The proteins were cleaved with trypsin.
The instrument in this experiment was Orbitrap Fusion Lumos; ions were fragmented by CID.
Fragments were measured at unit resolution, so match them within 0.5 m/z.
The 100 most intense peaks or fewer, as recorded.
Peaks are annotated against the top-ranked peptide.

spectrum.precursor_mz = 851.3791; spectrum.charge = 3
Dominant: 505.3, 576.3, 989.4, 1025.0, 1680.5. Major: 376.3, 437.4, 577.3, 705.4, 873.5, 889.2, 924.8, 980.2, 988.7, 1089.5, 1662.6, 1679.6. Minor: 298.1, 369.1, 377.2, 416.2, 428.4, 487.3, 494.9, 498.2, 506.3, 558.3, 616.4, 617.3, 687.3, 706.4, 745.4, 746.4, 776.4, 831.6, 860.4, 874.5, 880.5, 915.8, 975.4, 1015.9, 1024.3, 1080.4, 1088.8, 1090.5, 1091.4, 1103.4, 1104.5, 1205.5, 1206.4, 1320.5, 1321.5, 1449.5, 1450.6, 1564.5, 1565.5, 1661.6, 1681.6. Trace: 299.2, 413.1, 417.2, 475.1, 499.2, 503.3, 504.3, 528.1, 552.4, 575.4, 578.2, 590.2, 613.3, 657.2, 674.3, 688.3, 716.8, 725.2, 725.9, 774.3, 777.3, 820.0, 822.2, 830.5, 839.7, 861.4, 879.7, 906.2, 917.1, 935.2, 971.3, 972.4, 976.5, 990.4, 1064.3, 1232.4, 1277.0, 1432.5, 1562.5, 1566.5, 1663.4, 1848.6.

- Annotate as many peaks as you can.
  376.3 -> y1+, 377.2 -> y1+ 13C, 416.2 -> b1+, 417.2 -> b1+ 13C, 437.4 -> y6++, 487.3 -> y2-H2O+, 494.9 -> y7++, 503.3 -> b2+, 505.3 -> y2+, 506.3 -> y2+ 13C, 552.4 -> y8++, 558.3 -> y3-H2O+, 576.3 -> y3+, 577.3 -> y3+ 13C, 616.4 -> b3+, 617.3 -> b3+ 13C, 687.3 -> y4-H2O+, 688.3 -> y4-H2O+ 13C, 705.4 -> y4+, 706.4 -> y4+ 13C, 725.2 -> b10++, 745.4 -> b4+, 746.4 -> b4+ 13C, 776.4 -> y5+, 777.3 -> y5+ 13C, 860.4 -> b5+, 861.4 -> b5+ 13C, 873.5 -> y6+, 874.5 -> y6+ 13C, 889.2 -> b13++, 915.8 -> b14-H2O++ or b14-NH3++, 924.8 -> b14++, 975.4 -> b6+, 976.5 -> b6+ 13C, 980.2 -> b15-H2O++, 989.4 -> b15++, 1024.3 -> b16++, 1090.5 -> b7+, 1103.4 -> y8+, 1104.5 -> y8+ 13C, 1205.5 -> b8+, 1320.5 -> b9+, 1449.5 -> b10+, 1564.5 -> b11+, 1679.6 -> b12+

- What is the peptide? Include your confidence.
  #1 (+229.16)-WSLEDDDDDEDDPAEAEK(+229.16) (prob. 0.99)

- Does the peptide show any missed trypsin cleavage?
  Zero missed sites.